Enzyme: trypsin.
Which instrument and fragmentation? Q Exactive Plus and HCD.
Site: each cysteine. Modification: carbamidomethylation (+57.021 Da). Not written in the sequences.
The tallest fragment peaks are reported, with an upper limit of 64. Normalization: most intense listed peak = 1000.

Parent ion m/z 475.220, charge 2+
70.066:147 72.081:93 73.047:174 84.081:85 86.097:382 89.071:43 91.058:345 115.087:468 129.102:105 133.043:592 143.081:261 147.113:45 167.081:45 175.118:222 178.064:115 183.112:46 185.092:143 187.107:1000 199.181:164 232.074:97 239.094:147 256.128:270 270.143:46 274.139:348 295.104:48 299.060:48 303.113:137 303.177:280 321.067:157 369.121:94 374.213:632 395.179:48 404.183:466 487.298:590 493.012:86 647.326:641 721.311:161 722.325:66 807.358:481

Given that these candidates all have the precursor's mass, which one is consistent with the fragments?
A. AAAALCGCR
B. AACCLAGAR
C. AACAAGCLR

B fits best. Matched b and y ions per candidate: 4 for A, 9 for B and 6 for C.

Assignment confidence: very strong
Peak identities: 86.097 immonium L/I | 115.087 a2 | 133.043 immonium C(cam) | 143.081 b2 | 175.118 y1 | 232.074 AC internal | 303.113 b3 | 303.177 y3 | 321.067 CC internal | 374.213 y4 | 404.183 y7++ | 487.298 y5 | 647.326 y6 | 807.358 y7